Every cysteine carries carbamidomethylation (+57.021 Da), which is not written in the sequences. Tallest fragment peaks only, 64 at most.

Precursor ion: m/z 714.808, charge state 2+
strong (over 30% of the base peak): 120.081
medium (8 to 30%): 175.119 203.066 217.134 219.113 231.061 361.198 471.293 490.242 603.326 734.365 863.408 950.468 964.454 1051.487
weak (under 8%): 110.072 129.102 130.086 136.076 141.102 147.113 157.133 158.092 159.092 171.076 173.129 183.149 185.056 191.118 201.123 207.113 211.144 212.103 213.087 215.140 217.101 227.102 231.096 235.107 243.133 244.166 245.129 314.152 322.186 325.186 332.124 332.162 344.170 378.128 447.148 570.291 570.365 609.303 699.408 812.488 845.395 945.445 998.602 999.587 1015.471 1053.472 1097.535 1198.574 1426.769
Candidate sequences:
1. DDFSTEMLEWR: 99%
Monoisotopic mass: 1427.6027 Da
Explained intensity: 61%
Bond coverage: 9 of 10
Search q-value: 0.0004
Protein match: Thioredoxin domain-containing protein 9 (LOC118281199, A0A2H1WGX7)
Residues: 155-165
Order not shown by the fragments: none
Annotated peaks: 120.081 = immonium F; 361.198 = y2; 1051.487 = y8; 964.454 = y7; 734.365 = y5; 175.119 = y1; 863.408 = y6; 231.061 = b2; 603.326 = y4; 490.242 = y3; 203.066 = a2; 235.107 = FS internal; 344.170 = y2-NH3; 378.128 = b3; 207.113 = FS-CO internal; 158.092 = y1-NH3; 159.092 = immonium W; 845.395 = y6-H2O; 231.096 = TE internal; 213.087 = TE-H2O internal; 243.133 = LE internal; 215.140 = LE-CO internal; 447.148 = b4-H2O

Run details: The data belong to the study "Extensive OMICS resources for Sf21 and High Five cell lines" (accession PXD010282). Species in the dataset: Spodoptera frugiperda and Trichoplusia ni. The sample: strain: Sf21; material: cells; extract: tryptic peptides, high pH reversed-phase prefractionated; method: MaxQuant Andromeda peak list, HCD FTMS. The protease here was trypsin. Peaks come from MaxQuant's processed lists, in which most multiply charged fragments are given as 1+.